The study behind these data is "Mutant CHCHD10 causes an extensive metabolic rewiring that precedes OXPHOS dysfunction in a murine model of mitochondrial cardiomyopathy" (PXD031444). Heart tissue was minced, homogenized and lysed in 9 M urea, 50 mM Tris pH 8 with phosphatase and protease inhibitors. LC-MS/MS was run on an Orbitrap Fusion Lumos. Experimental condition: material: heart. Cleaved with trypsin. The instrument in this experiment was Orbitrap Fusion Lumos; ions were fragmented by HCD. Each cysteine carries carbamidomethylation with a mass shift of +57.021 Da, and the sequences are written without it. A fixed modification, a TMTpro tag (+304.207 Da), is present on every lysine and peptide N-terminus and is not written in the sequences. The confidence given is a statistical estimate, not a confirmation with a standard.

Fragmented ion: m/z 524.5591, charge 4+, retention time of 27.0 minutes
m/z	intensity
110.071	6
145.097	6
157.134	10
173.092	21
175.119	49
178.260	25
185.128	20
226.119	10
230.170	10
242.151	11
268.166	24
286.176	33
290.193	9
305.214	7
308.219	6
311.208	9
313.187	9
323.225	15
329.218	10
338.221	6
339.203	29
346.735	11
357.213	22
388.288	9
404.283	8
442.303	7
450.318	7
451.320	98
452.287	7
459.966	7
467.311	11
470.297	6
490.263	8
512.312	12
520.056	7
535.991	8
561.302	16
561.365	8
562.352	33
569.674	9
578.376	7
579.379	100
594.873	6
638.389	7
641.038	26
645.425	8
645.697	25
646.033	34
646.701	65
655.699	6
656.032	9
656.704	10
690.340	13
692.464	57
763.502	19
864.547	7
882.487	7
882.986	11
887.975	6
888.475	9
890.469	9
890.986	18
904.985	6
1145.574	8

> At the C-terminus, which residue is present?
Arginine (R)

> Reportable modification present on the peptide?
Negative.

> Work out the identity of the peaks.
175.119 is y1, 305.214 is tag ion, 467.311 is b3-NH3²⁺, 490.263 is y4, 512.312 is b9³⁺, 520.056 is precursor-H2O⁴⁺, 535.991 is b10³⁺, 561.302 is y5, 569.674 is b11³⁺, 594.873 is b6-NH3²⁺, 638.389 is b7-NH3²⁺, 641.038 is b13³⁺, 690.340 is y6, 1145.574 is y11

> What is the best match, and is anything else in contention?
GRKPSASLEATVDR (99%)